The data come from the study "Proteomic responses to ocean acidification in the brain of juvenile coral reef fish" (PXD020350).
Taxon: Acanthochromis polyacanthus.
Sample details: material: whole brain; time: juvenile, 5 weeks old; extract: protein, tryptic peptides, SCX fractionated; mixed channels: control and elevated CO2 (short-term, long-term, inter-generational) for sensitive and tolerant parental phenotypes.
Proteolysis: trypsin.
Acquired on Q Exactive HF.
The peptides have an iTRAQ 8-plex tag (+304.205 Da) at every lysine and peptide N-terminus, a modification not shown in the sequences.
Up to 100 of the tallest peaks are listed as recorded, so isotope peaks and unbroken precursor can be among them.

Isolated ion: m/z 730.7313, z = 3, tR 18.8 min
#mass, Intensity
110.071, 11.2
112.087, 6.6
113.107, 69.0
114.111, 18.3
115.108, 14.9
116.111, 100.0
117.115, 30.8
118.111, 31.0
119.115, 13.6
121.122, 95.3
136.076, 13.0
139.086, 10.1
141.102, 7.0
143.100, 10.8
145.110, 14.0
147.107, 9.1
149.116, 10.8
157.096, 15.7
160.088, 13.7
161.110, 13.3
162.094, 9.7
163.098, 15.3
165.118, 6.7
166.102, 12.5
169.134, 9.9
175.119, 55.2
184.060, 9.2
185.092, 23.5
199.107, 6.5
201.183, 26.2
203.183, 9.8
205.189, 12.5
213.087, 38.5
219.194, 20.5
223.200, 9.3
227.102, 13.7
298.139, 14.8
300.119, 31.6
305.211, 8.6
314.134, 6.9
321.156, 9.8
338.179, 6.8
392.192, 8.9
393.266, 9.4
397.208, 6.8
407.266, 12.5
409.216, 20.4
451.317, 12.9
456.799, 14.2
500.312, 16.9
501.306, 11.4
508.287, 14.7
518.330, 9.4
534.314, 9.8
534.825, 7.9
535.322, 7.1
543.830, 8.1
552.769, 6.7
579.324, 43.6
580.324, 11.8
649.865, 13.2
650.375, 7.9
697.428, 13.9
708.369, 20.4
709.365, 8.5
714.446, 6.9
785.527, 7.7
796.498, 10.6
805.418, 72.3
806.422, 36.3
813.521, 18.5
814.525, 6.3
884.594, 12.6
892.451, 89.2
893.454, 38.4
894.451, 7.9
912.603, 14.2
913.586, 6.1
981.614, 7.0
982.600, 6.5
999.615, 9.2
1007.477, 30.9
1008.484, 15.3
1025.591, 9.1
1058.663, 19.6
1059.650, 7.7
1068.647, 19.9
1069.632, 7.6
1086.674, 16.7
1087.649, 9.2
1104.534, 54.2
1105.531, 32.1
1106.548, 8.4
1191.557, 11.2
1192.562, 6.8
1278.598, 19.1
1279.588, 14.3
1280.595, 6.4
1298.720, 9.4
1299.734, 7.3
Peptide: GRPVVVSSPDSPEAVAYR
How sure: confident, 99%
Formula: C89[13C]7H156N27[15N]O30
Backbone bonds with an ion: 15 of 17
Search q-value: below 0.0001
Protein: Iron-sulfur cluster transfer protein NUBPL (A0A3Q1G2K9)
Position in protein: 294-311
Organism: Acanthochromis polyacanthus
Measured neutral mass: 2189.172 Da
Residues whose order the peaks leave open: G1-R2, P3-V4
Fragment assignments: {"175.119": "y(1)", "338.179": "y(2)", "409.216": "y(3)", "508.287": "y(4)", "579.324": "y(5)", "708.369": "y(6)", "805.418": "y(7)", "892.451": "y(8)", "1007.477": "y(9)", "1104.534": "y(10)", "552.769": "y(10) 2+", "1191.557": "y(11)", "1278.598": "y(12)", "518.330": "b(2)", "714.446": "b(4)", "813.521": "b(5)", "407.266": "b(5) 2+", "912.603": "b(6)", "456.799": "b(6) 2+", "999.615": "b(7)", "500.312": "b(7) 2+", "1086.674": "b(8)", "543.830": "b(8) 2+", "1298.720": "b(10)", "649.865": "b(10) 2+", "321.156": "y(2)-NH3", "392.192": "y(3)-NH3", "501.306": "b(2)-NH3", "697.428": "b(4)-NH3", "796.498": "b(5)-NH3", "981.614": "b(7)-H2O", "982.600": "b(7)-NH3", "1068.647": "b(8)-H2O", "1069.632": "b(8)-NH3", "534.825": "b(8)-H2O 2+", "785.527": "a(5)", "884.594": "a(6)", "1058.663": "a(8)", "157.096": "internal SP-CO", "185.092": "internal SP", "199.107": "internal PE-CO", "213.087": "internal PD", "227.102": "internal PE", "298.139": "internal PEA", "300.119": "internal SPD", "314.134": "internal SPE", "397.208": "internal PEAV", "112.087": "imm. R-NH3", "136.076": "imm. Y", "305.211": "tag ion", "113.107": "tag reporter", "114.111": "tag reporter", "115.108": "tag reporter", "116.111": "tag reporter", "117.115": "tag reporter", "118.111": "tag reporter", "119.115": "tag reporter", "121.122": "tag reporter", "535.322": "b(8)-H2O 2+ isotope", "580.324": "y(5) isotope", "806.422": "y(7) isotope", "814.525": "b(5) isotope", "893.454": "y(8) isotope", "894.451": "y(8) 2nd isotope", "1008.484": "y(9) isotope", "1105.531": "y(10) isotope", "1192.562": "y(11) isotope", "1299.734": "b(10) isotope"}